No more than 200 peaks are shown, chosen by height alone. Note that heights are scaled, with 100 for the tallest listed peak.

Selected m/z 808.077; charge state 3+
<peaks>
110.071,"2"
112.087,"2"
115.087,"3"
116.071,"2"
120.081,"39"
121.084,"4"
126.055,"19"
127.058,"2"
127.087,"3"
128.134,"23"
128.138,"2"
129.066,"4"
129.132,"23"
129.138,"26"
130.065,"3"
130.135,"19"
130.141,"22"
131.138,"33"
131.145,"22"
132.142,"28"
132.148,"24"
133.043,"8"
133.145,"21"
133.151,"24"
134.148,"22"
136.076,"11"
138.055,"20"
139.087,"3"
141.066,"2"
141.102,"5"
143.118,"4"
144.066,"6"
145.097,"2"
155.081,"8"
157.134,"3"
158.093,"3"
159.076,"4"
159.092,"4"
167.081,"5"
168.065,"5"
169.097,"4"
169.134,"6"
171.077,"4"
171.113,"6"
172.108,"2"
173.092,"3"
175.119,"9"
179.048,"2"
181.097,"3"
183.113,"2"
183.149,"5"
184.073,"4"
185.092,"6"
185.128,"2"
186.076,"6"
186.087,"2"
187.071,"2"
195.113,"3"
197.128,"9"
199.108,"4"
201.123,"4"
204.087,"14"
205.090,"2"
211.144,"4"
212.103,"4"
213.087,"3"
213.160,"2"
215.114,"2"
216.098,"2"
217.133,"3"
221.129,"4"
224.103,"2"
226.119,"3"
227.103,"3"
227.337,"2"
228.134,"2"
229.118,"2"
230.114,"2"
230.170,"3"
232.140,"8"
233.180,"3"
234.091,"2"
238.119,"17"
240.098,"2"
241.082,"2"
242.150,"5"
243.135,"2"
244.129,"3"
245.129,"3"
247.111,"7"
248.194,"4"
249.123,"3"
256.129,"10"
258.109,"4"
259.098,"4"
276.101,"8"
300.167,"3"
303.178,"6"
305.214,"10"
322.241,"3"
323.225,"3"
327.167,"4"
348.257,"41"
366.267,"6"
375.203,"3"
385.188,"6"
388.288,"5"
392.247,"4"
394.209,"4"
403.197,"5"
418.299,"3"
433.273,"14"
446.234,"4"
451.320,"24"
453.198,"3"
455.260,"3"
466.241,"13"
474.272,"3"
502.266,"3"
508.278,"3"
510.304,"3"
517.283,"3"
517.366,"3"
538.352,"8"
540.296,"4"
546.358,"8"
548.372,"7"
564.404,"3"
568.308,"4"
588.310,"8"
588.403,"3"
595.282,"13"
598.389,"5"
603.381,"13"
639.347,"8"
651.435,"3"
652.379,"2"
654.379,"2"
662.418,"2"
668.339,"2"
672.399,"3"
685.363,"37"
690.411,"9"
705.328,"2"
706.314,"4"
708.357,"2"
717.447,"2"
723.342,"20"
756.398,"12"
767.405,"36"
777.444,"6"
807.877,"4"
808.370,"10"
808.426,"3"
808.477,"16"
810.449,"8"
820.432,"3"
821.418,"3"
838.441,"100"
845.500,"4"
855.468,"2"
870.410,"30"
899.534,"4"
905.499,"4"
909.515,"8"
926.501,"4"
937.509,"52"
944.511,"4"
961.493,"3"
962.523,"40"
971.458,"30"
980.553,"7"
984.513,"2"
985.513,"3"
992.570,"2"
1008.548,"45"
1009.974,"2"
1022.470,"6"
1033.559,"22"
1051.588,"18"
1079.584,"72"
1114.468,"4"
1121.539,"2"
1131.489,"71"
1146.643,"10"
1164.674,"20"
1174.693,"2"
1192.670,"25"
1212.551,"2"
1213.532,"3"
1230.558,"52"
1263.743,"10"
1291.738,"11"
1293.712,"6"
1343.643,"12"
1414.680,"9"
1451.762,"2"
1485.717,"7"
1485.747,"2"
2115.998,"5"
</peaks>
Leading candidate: [+42.0106]-TRPLEQAVAAIVC[+57.0215]TFQEYAGR
ID confidence: confident, 99%
Close rivals: none found
PTMs: acetylation on the N-terminus and carbamidomethylation on C13 | Calculated monoisotopic mass: 2421.2111 Da | Bond coverage: 19 of 20 | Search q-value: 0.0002 | From protein: Protein S100-A3 (S100a3, P62819) | Residues: 2-22 | Organism: Rattus norvegicus
Identified fragments: 112.087 [R-NH3 immonium] | 116.071 [a1] | 120.081 [F immonium] | 121.084 [F immonium 13C] | 128.134 [reporter] | 128.138 [reporter] | 129.066 [int. AG] | 129.132 [reporter] | 129.138 [reporter] | 130.135 [reporter] | 130.141 [reporter] | 131.138 [reporter] | 131.145 [reporter] | 132.142 [reporter] | 132.148 [reporter] | 133.043 [C(cam) immonium] | 133.145 [reporter] | 133.151 [reporter] | 134.148 [reporter] | 136.076 [Y immonium] | 143.118 [int. AV-CO] | 144.066 [b1] | 157.134 [int. AI-CO] | 158.093 [y1-NH3] | 171.113 [int. AV] | 175.119 [y1] | 183.149 [int. PL-CO] | 185.128 [int. AI] | 211.144 [int. PL] | 213.160 [int. IV] | 215.114 [y2-NH3] | 221.129 [int. TF-CO] | 230.114 [int. EQ-CO] | 232.140 [y2] | 240.098 [int. EQ-H2O] | 242.150 [int. AVA] | 243.135 [int. LE] | 249.123 [int. TF] | 258.109 [int. EQ] | 300.167 [b2] | 303.178 [y3] | 375.203 [b6-H2O^2] | 466.241 [y4] | 510.304 [b4] | 540.296 [b10^2] | 595.282 [y5] | 639.347 [b5] | 705.328 [y6-H2O] | 706.314 [y6-NH3] | 708.357 [y19^3] | 723.342 [y6] | 767.405 [b6] | 810.449 [a7] | 820.432 [b7-H2O] | 821.418 [b7-NH3] | 838.441 [b7] | 870.410 [y7] | 909.515 [a8] | 937.509 [b8] | 971.458 [y8] | 980.553 [a9] | 1008.548 [b9] | 1051.588 [a10] | 1079.584 [b10] | 1114.468 [y9-NH3] | 1131.489 [y9] | 1164.674 [a11] | 1192.670 [b11] | 1212.551 [y10-H2O] | 1213.532 [y10-NH3] | 1230.558 [y10] | 1263.743 [a12] | 1291.738 [b12] | 1343.643 [y11] | 1414.680 [y12] | 1451.762 [b13] | 1485.717 [y13]

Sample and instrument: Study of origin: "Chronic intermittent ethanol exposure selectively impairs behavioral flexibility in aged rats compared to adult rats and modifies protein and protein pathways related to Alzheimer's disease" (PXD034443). The sample originates from Rattus norvegicus. Sample details: material: hippocampus; time: aged (70 weeks old at start); tmt mix: ethanol gavage and water gavage rats; fraction: 20. The peptides result from digestion with trypsin. Note that the instrument was Q Exactive HF.